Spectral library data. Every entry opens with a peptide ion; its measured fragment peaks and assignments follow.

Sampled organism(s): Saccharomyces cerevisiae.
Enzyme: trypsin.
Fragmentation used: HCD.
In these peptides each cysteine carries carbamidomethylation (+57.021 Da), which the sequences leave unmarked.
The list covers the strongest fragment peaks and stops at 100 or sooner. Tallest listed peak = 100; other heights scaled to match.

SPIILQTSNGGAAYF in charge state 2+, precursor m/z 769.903
110.072; 3%
119.050; 3%
120.082; 17% "Imm-F"
129.103; 5%
130.087; 3%
136.077; 100% "Imm-Y"
143.119; 4%
147.114; 5%
159.093; 3%
166.088; 9% "y1+"
171.114; 6%
173.130; 2%
173.501; 2%
173.510; 16%
175.120; 3%
183.151; 3% "int(PI-CO)"
185.094; 4% "b2+"
185.166; 2%
187.110; 2%
187.146; 2%
197.130; 2%
199.182; 6% "int(II-CO)"
201.126; 3%
207.115; 10% "int(AY-CO)"
211.146; 3% "int(PI)"
212.105; 3%
213.162; 2%
215.141; 2%
217.136; 3%
219.151; 4%
227.178; 4% "int(II)"
229.120; 3%
235.110; 7% "int(AY)"
242.152; 10% "int(LQ)"
244.167; 3%
245.131; 3%
247.147; 2%
249.162; 5%
251.105; 2%
260.200; 2%
262.121; 2%
276.137; 3%
277.157; 2%
283.147; 2%
298.179; 14% "b3+"
312.125; 3%
313.227; 3%
324.232; 3% "int(PII)"
329.153; 33% "y2+"
341.221; 2%
355.238; 2% "int(ILQ)"
383.269; 4% "a4+"
408.196; 2%
411.264; 16% "b4+"
488.216; 2%
496.353; 2% "a5+"
506.282; 12%
524.350; 10% "b5+"
525.788; 6%
526.281; 3%
534.793; 11%
541.378; 2%
559.252; 2%
561.305; 5%
565.376; 2% "int(PIILQ)"
595.818; 3%
599.248; 2%
616.272; 2%
652.409; 10% "b6+"
691.324; 2%
693.842; 2%
694.330; 2%
735.448; 3% "b7-H2O+"
753.458; 6% "b7+"
800.398; 2%
845.387; 2%
854.391; 7%
881.442; 2%
921.447; 2%
936.530; 2% "b9-H2O+"
941.539; 4%
954.538; 2% "b9+"
967.460; 3%
1011.557; 3% "b10+"
1031.509; 2%
1032.520; 3%
1050.570; 2% "b11-H2O+"
1051.543; 4% "b11-NH3+"
1068.573; 12% "b11+"
1121.606; 2% "b12-H2O+"
1122.595; 5% "b12-NH3+"
1139.615; 10% "b12+"
1175.625; 2%
1176.610; 2%
1192.644; 4% "b13-H2O+"
1193.634; 5% "b13-NH3+"
1197.569; 6%
1210.654; 8% "b13+"
1263.675; 2%
1276.644; 3%
Estimated probability: 0.99